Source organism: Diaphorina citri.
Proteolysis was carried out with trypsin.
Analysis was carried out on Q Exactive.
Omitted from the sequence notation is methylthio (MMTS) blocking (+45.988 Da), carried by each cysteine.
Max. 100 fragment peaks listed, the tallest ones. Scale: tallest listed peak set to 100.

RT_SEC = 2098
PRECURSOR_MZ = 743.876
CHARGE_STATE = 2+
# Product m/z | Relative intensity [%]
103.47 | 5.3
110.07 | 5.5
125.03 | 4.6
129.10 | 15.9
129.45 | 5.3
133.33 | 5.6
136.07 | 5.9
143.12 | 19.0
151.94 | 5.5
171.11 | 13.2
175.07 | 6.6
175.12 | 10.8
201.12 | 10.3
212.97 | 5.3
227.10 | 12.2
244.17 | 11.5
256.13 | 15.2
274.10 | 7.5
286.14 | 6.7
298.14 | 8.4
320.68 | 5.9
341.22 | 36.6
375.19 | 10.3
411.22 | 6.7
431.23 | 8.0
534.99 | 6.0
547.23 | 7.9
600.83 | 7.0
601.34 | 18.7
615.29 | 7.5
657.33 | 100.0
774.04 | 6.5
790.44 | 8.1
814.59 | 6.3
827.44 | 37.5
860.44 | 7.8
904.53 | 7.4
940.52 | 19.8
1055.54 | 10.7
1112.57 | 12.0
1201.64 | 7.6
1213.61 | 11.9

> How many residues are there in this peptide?
The peptide has 14 residues.

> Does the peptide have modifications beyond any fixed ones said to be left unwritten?
None to report.

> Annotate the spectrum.
y1 +R = 175.12 | y3 +QQ = 431.23 | y5 +PE = 657.33 | y7 +GI = 827.44 | y8 +L = 940.52 | y9 +D = 1055.54 | y10 +G = 1112.57 | y11 +T = 1213.61 | b2 +SS = 175.07 | b4 +VT = 375.19 | b6 +GD = 547.23 | b3-H2O = 256.13 | internal LG-CO = 143.12 | internal LG = 171.11 | internal VT = 201.12 | internal PE = 227.10 | internal TGD = 274.10

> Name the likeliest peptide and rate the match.
* SSVTGDLGIPEQQR (99%)

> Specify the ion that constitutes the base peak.
m/z 657.33 = y5; the last 5 residues (PEQQR), charge 1+.